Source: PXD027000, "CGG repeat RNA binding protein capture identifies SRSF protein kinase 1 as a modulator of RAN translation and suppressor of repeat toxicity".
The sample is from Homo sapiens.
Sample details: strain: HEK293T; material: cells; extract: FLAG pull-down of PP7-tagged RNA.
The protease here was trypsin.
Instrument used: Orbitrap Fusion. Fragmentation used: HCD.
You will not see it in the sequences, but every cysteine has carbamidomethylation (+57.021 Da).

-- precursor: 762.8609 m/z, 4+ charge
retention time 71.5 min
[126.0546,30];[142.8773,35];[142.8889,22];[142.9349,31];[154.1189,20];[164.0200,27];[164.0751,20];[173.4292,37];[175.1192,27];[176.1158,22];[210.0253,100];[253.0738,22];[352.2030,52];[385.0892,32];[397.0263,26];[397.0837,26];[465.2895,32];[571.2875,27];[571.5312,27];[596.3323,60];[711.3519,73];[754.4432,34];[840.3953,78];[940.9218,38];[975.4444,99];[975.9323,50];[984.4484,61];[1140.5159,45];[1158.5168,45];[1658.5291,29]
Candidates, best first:
* K(+4.03)LTDTSK(+4.03)DEENHEESESLQEDMLGNR(+6.02)	0.90
Theoretical neutral mass: 3047.4173 Da
Mass error: -0.9 ppm
Cleavages seen: 7 of 25
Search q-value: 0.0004
Source protein: Cell division cycle and apoptosis regulator protein 1 (CCAR1, Q8IX12)
Residues: 978-1003
Neutral mass: 3047.414 Da
Peak annotations:
* 352.2030 = y_3 +GNR(+6.02)
* 465.2895 = y_4 +L
* 596.3323 = y_5 +M
* 711.3519 = y_6 +D
* 840.3953 = y_7 +E
* 940.9218 = b_16++
* 984.4484 = b_17++ +S
* 975.4444 = b_17-H2O++
* 975.9323 = b_17-NH3++